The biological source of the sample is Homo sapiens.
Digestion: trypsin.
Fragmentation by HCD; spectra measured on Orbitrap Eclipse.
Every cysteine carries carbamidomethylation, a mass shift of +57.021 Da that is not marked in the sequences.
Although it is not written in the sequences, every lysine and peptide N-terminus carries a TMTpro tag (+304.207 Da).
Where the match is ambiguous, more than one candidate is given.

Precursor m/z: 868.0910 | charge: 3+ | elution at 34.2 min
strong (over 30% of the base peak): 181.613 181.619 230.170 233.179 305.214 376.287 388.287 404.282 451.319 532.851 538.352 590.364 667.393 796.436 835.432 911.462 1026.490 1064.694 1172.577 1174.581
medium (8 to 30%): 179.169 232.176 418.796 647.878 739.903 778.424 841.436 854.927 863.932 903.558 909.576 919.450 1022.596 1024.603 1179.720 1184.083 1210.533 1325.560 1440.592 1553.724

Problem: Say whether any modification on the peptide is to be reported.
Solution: Modified: yes (phosphorylation on S7).

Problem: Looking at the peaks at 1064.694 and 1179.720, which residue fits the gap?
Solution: Taking the difference yields 115.026, in agreement with aspartate (D), residue mass 115.027.

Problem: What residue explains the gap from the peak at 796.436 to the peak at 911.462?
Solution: The distance between the peaks is 115.026, which fits the residue mass of aspartate (D), 115.027.

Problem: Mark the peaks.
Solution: 305.214 (tag ion); 376.287 (a1); 404.282 (b1); 418.796 (b2^2); 451.319 (y1); 532.851 (b4^2); 538.352 (y2); 590.364 (b5^2); 647.878 (b6^2); 667.393 (y3); 739.903 (b8-H3PO4^2); 778.424 (y4-H2O); 796.436 (y4); 835.432 (precursor-H3PO4^3); 854.927 (b10-H3PO4^2); 911.462 (y5); 919.450 (b11-H3PO4^2); 1026.490 (y6); 1064.694 (b4); 1179.720 (b5); 1210.533 (y8-H3PO4); 1325.560 (y9-H3PO4); 1440.592 (y10-H3PO4)

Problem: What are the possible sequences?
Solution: VKLDDDS[+79.9663]DDDEESK
Chance of being right: 0.99
Alternatives: none found

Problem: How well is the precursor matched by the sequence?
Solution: The mass error is -0.2 ppm, as the calculated m/z is 868.0912.

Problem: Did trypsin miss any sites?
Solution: 1, on the C-terminal side of K2.

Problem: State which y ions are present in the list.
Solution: y1, y2, y3, y4, y5 and y6.

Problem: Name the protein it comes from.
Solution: Splicing factor, suppressor of white-apricot homolog (SFSWAP, Q12872), residues 598 to 611.